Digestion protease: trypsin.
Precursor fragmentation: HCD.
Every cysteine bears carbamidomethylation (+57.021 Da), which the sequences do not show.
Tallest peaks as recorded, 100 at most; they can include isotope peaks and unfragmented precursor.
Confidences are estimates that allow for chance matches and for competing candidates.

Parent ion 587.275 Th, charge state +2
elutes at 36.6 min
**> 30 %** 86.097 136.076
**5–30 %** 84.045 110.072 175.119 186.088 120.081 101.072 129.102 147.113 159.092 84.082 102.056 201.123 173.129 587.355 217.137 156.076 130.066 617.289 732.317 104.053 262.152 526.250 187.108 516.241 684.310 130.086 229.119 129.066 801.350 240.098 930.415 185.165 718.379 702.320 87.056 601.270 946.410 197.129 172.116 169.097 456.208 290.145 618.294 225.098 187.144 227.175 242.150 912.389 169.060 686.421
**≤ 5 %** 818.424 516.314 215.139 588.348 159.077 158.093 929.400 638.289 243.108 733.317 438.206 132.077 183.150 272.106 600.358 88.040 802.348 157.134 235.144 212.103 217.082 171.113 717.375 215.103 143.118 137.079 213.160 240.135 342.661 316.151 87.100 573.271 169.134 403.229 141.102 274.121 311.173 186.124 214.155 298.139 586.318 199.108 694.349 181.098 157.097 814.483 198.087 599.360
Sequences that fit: {"MLQYFNDSR": "95%"}
PTMs: none
Chemical formula: C51H76N14O16S
Calculated monoisotopic mass: 1172.5284 Da
Explained intensity: 37%
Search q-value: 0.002
Residues the ladder does not order: M1-L2, F5-D7
Assignments: 175.119 = y1, 262.152 = y2, 638.289 = y5, 801.350 = y6, 929.400 = y7, 912.389 = b7, 158.093 = y1-NH3, 456.208 = y7-H2O²⁺, 217.137 = a2, 84.045 = imm Q-NH3, 86.097 = imm L/I, 87.056 = imm N, 88.040 = imm D, 101.072 = imm Q, 104.053 = imm M, 120.081 = imm F, 136.076 = imm Y, 87.100 = imm L/I M+1, 137.079 = imm Y M+1, 802.348 = y6 M+1